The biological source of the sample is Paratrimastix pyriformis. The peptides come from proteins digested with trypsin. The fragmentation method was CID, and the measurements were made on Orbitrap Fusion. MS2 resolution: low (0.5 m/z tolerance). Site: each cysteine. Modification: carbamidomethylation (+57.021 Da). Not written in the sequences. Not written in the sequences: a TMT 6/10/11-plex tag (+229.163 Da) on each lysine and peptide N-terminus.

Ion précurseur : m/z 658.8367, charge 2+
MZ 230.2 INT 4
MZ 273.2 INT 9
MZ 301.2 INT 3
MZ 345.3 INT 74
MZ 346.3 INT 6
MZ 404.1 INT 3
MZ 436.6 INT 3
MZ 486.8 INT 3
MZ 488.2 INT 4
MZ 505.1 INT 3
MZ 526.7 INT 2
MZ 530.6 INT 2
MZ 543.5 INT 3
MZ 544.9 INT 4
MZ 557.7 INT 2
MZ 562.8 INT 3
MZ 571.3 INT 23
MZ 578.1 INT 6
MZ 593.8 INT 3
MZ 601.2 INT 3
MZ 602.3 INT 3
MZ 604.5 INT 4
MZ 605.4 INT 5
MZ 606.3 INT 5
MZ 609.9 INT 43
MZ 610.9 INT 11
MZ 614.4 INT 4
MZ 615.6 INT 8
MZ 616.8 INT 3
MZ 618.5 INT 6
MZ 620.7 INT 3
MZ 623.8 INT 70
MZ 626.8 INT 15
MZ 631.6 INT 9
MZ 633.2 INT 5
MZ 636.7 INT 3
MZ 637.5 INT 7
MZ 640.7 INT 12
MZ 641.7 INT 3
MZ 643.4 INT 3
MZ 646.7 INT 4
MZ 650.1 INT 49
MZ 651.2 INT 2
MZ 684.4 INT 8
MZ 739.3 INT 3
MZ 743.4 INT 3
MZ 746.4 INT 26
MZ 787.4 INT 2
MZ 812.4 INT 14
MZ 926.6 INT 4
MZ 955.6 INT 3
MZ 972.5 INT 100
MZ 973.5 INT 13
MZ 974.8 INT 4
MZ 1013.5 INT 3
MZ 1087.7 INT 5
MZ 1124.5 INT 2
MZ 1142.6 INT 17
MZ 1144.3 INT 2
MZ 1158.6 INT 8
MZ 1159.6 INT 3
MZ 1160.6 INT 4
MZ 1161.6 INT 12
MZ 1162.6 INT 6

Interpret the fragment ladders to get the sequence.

The precursor at m/z 658.8367 with charge 2+ has a neutral mass of 1315.659 Da.

Reading the b ions from the N-terminus, with a proton (1.007) as the start:
b1 345.3: +344.3 = D with the terminal +229.16
b3 571.3: +226.0 = a mass that would fit E + P, or L/I + L/I
b4 684.4: +113.1 = L/I
b5 812.4: +128.0 = Q
b6 926.6: +114.2 = N
b7 1013.5: +86.9 = S
b8 1142.6: +129.1 = E
Between the last b ion and the whole peptide (MH+ - H2O): 156.1 = R

What the steps support is D{226.0}LQNSER; they leave the rest open. L is written for L/I.

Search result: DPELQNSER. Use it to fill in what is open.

PE accounts for the 226.0 gap (calc. 226.095).
Its calculated mass is 1315.657 Da, and the precursor gives 1315.659.

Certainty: 99%
Annotation: b1 = 345.3 | y8(2+) = 486.8 | y4-NH3 = 488.2 | b3 = 571.3 | parent-H2O(2+) = 650.1 | b4 = 684.4 | y6 = 746.4 | b5 = 812.4 | b6 = 926.6 | y8 = 972.5 | y8 isotope = 973.5 | b7 = 1013.5 | b8-H2O = 1124.5 | b8 = 1142.6